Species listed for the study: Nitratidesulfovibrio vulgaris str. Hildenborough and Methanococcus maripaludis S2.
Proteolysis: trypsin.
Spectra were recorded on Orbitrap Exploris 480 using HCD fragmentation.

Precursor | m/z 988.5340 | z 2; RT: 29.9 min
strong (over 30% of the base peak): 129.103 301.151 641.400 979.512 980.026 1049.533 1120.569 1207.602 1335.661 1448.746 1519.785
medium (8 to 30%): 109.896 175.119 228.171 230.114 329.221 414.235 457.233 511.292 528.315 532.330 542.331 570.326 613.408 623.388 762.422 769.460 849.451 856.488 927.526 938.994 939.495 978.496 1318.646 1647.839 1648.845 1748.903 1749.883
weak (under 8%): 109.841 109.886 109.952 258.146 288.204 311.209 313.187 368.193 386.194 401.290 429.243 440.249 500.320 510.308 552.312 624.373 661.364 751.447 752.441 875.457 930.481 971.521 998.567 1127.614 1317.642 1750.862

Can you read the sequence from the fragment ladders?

The neutral mass of the precursor (m/z 988.5340, 2+) is 1975.053 Da.

y ladder as read from the C-terminus, with water plus a proton (19.018) as the base:
y1 175.119: +156.101 = R
y2 288.204: +113.085 = L/I
y3 401.290: +113.086 = L/I
y4 532.330: +131.040 = M
y6 762.422: +230.092 = possibly E + T, or M + V
y7 849.451: +87.029 = S
y8 978.496: +129.045 = E
y9 1049.533: +71.037 = A
y10 1120.569: +71.036 = A
y11 1207.602: +87.033 = S
y12 1335.661: +128.059 = Q
y13 1448.746: +113.085 = L/I
y14 1519.785: +71.039 = A
y15 1647.839: +128.054 = Q
y16 1748.903: +101.064 = T
From the last y ion to the whole peptide (MH+): 227.16 = possibly A + R, or K + V

b series, read from the N-terminus, starting from a proton (1.007):
b2 228.171: +227.164 = possibly K + V
b3 329.221: +101.050 = T
b5 528.315: +199.094 = possibly A + Q
b6 641.400: +113.085 = L/I
b7 769.460: +128.060 = Q
b8 856.488: +87.028 = S
b9 927.526: +71.038 = A
b10 998.567: +71.041 = A
b11 1127.614: +129.047 = E

That gives [gap 227.164]TQALQSAAES[gap 230.092]MLLR; these steps do not settle the rest. L = Leu or Ile.

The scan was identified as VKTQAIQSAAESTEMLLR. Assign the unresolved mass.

227.164: VK, 227.163 by calculation
230.092: TE, 230.090 by calculation
Calculated mass 1975.041 Da; observed 1975.053 Da.

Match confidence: confident
Explained peaks: 1335.66 -> y12; 1207.60 -> y11; 1448.75 -> y13; 1049.53 -> y9; 980.03 -> precursor-NH3(2+); 1120.57 -> y10; 641.40 -> b6; 301.15 -> internal TQA; 1519.79 -> y14; 849.45 -> y7; 978.50 -> y8; 228.17 -> b2; 939.50 -> y17(2+) isotope; 528.32 -> b5; 769.46 -> b7; 230.11 -> internal TQ; 414.24 -> internal TQAI; 1318.65 -> y12-NH3; 175.12 -> y1; 938.99 -> y17(2+); 1748.90 -> y16; 532.33 -> y4; 1648.85 -> y15 isotope; 329.22 -> b3; 856.49 -> b8; 927.53 -> b9; 613.41 -> a6; 1647.84 -> y15; 623.39 -> b6-H2O; 762.42 -> y6; 511.29 -> b5-NH3; 288.20 -> y2; 624.37 -> b6-NH3; 998.57 -> b10; 510.31 -> b5-H2O; 1127.61 -> b11; 401.29 -> y3; 751.45 -> b7-H2O; 1317.64 -> y12-H2O; 429.24 -> internal KTQA; 313.19 -> internal QAI; 500.32 -> a5; 311.21 -> b3-H2O; 930.48 -> y17-NH3(2+); 440.25 -> b4-NH3